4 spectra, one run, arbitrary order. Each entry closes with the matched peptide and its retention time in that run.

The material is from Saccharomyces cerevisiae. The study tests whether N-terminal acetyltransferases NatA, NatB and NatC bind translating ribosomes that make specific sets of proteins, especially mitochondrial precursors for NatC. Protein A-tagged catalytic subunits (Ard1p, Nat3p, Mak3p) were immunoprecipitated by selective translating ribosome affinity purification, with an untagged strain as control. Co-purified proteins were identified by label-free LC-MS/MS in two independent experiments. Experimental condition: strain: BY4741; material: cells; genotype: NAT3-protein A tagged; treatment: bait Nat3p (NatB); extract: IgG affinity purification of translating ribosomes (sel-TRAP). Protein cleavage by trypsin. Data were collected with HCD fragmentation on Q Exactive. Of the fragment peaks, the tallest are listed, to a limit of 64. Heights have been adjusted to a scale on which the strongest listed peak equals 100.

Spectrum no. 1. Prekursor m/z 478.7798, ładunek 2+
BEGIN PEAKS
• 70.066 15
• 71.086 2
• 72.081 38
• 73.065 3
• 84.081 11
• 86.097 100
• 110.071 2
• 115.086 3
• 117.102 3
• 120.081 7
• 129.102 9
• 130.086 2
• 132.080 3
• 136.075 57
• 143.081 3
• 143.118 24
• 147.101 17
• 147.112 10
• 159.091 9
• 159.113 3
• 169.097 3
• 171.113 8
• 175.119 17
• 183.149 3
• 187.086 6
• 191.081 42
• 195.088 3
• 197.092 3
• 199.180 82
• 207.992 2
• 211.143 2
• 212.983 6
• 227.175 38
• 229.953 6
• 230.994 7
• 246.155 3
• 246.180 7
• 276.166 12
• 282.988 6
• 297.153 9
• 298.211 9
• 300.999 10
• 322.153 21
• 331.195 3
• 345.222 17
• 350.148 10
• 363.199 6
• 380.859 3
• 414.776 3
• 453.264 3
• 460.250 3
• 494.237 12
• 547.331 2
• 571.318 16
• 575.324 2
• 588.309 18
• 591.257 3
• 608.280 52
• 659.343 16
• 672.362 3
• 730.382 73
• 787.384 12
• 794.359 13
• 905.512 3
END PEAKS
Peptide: LIAAGADGLR
Confidence in the match: 0.99
Alternatives: none
Peak identities:
- 86.10: L/I immonium
- 115.09: internal AA-CO
- 143.08: internal AA
- 143.12: internal GL-CO
- 171.11: internal GL
- 175.12: y1
- 199.18: a2
- 227.18: b2
- 298.21: b3
- 345.22: y3
- 460.25: y4
- 588.31: y6
- 659.34: y7
- 730.38: y8
Elution time: 32.0 minutes

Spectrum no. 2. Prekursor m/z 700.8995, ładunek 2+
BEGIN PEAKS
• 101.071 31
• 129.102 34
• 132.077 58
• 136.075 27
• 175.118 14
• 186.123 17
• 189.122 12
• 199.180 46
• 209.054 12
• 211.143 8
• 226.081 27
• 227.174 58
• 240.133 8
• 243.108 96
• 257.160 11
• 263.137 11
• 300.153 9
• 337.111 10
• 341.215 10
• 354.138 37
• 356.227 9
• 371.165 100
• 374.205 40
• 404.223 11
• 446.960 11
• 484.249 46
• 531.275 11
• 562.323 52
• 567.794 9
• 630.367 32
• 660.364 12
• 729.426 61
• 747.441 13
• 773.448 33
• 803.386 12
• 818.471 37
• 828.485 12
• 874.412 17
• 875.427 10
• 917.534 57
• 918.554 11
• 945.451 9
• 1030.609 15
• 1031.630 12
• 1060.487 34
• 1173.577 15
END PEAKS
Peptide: NQQIVAGKPLYVA
Confidence in the match: 0.99
Alternatives: none
Peak identities:
- 101.07: Q immonium
- 136.08: Y immonium
- 186.12: internal GK
- 189.12: y2
- 211.14: internal PL
- 226.08: b2-NH3
- 243.11: b2
- 257.16: internal AGK
- 263.14: internal YV
- 341.22: internal QIV
- 354.14: b3-NH3
- 356.23: internal VAGK
- 371.17: b3
- 374.21: internal PLY
- 484.25: b4
- 562.32: y5
- 747.44: y7
- 818.47: y8
- 917.53: y9
- 1030.61: y10
Elution time: 41.3 minutes

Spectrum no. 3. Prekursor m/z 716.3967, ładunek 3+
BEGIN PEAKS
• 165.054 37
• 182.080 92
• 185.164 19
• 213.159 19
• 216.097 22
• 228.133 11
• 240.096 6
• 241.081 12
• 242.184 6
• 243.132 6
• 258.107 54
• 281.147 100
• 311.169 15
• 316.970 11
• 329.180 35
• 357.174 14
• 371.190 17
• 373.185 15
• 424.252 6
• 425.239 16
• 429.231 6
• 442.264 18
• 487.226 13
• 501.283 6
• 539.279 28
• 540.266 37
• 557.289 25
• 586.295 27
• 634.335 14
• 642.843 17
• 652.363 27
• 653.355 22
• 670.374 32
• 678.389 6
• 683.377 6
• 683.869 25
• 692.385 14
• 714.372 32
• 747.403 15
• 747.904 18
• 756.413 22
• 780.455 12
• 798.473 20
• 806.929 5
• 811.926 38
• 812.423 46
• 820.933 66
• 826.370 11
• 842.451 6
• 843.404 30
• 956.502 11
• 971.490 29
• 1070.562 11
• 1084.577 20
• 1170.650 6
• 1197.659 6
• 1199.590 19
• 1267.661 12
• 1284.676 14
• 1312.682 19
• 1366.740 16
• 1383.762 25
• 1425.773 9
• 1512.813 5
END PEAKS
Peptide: QSLLDLKPFQNVQEIIVY
Confidence in the match: 0.99
Alternatives: none
Peak identities:
- 182.08: y1
- 185.16: internal IV-CO
- 213.16: internal IV
- 216.10: b2
- 228.13: internal VQ
- 240.10: internal QE-H2O
- 242.18: internal LK
- 243.13: internal EI
- 258.11: internal QE
- 281.15: y2
- 311.17: b3-H2O
- 329.18: b3
- 357.17: internal VQE
- 371.19: internal QEI
- 373.19: internal PFQ
- 424.25: b4-H2O
- 425.24: b4-NH3
- 429.23: internal SLLD
- 442.26: b4
- 487.23: internal PFQN
- 501.28: internal KPFQ
- 539.28: b5-H2O
- 540.27: b5-NH3
- 557.29: b5
- 586.30: internal PFQNV
- 634.34: b11-NH3 2+
- 642.84: b11 2+
- 652.36: b6-H2O
- 653.36: b6-NH3
- 670.37: b6
- 683.38: b12-H2O 2+
- 683.87: b12-NH3 2+
- 692.39: b12 2+
- 747.90: b13-NH3 2+
- 756.41: b13 2+
- 780.46: b7-H2O
- 798.47: b7
- 811.93: b14-H2O 2+
- 812.42: b14-NH3 2+
- 820.93: b14 2+
- 1170.65: b10
- 1267.66: b11-NH3
- 1284.68: b11
- 1366.74: b12-NH3
- 1383.76: b12
Elution time: 83.1 minutes

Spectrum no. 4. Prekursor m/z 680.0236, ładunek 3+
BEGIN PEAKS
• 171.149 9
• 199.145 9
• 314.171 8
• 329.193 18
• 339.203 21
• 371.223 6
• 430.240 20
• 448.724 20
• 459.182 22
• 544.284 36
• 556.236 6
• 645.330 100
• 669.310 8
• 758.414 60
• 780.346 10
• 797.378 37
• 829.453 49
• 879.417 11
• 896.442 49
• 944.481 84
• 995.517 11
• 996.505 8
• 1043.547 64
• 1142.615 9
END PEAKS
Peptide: TDQNPIQVVVDAITNTGPR
Confidence in the match: 0.99
Alternatives: none
Peak identities:
- 171.15: internal VV-CO
- 199.15: internal VV
- 314.17: internal VVD
- 329.19: y3
- 339.20: internal PIQ
- 430.24: y4
- 459.18: b4
- 544.28: y5
- 556.24: b5
- 645.33: y6
- 758.41: y7
- 780.35: b7-NH3
- 797.38: b7
- 829.45: y8
- 879.42: b8-NH3
- 896.44: b8
- 944.48: y9
- 995.52: b9
- 1043.55: y10
- 1142.62: y11
Elution time: 88.6 minutes